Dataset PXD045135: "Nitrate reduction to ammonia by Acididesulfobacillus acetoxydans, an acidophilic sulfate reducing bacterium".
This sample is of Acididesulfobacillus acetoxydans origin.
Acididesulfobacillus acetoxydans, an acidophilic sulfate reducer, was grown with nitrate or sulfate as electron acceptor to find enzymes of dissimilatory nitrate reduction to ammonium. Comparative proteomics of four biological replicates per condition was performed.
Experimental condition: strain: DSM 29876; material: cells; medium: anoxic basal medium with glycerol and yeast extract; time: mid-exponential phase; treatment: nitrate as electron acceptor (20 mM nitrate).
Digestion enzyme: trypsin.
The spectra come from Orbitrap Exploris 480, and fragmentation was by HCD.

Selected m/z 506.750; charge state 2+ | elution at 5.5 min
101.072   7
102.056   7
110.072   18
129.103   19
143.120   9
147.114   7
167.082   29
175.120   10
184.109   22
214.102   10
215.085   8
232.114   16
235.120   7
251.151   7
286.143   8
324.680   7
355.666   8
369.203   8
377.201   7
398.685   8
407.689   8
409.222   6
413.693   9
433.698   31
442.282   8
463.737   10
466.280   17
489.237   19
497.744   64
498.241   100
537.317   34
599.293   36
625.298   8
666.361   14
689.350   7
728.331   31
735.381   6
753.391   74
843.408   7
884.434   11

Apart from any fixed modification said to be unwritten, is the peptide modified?
No, nothing to report.

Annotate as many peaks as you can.
y1 (147.114), y3 (466.280), y4 (537.317), y5 (666.361), y6 (753.391), y6++ (377.201), y7 (884.434), b7++ (433.698), y1-H2O (129.103), y5-H2O++ (324.680), y6-H2O (735.381), a1 (101.072), a2 (232.114), precursor-H2O++ (497.744), precursor-NH3++ (498.241), immonium E (102.056)

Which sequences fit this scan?
1. QMSEAYRK - 0.99

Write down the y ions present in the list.
y1, y3, y4, y5, y6 and y7.

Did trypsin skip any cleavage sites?
1 left uncut: after R7.

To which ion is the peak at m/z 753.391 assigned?
m/z: 753.391 | Ion: y6 | Description: the last 6 residues (SEAYRK), charge 1+